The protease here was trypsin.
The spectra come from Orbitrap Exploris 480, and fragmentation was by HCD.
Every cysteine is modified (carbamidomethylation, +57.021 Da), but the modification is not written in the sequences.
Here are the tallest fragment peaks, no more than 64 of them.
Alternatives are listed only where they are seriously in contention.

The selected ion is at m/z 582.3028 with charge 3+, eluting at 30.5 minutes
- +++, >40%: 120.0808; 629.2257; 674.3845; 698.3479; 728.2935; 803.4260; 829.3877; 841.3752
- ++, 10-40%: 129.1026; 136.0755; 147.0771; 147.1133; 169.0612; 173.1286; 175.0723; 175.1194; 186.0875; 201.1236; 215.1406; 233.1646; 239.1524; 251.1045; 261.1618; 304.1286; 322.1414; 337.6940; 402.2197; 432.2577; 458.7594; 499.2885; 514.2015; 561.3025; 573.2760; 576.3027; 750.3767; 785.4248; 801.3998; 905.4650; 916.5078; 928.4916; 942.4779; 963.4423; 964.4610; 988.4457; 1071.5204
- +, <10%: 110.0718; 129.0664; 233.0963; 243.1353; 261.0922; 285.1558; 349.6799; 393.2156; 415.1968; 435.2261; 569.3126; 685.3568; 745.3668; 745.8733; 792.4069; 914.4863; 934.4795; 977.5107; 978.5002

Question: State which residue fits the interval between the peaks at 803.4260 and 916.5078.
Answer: Gap 113.0818: leucine or isoleucine (L/I), residue mass 113.0841.

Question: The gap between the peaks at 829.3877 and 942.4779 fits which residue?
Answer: gap=113.0902; residue=leucine or isoleucine (L/I); residue mass=113.0841

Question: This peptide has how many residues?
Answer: A total of 14 residues.

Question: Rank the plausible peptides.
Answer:
1) VRPSEEMIELEKER [99%]

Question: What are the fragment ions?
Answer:
m/z 120.08: b2-17^2
m/z 175.12: y1
m/z 215.14: internal IE-28
m/z 233.10: internal EM-28
m/z 239.15: b2-17
m/z 243.14: internal IE
m/z 261.09: internal EM
m/z 285.16: b5^2
m/z 337.69: y5^2
m/z 349.68: b6^2
m/z 393.22: y6-18^2
m/z 402.22: y6^2
m/z 415.20: b7^2
m/z 432.26: y3
m/z 458.76: y7^2
m/z 561.30: y4
m/z 569.31: b5
m/z 576.30: precursor-18^3
m/z 674.38: y5
m/z 698.35: b6
m/z 745.37: y12^2
m/z 745.87: y12^2+i
m/z 785.42: y6-18
m/z 801.40: a7
m/z 803.43: y6
m/z 829.39: b7
m/z 916.51: y7
m/z 942.48: b8
m/z 1071.52: b9

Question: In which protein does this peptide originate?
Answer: PALM2-AKAP2 fusion protein (Pakap, O54931), residues 405 to 418.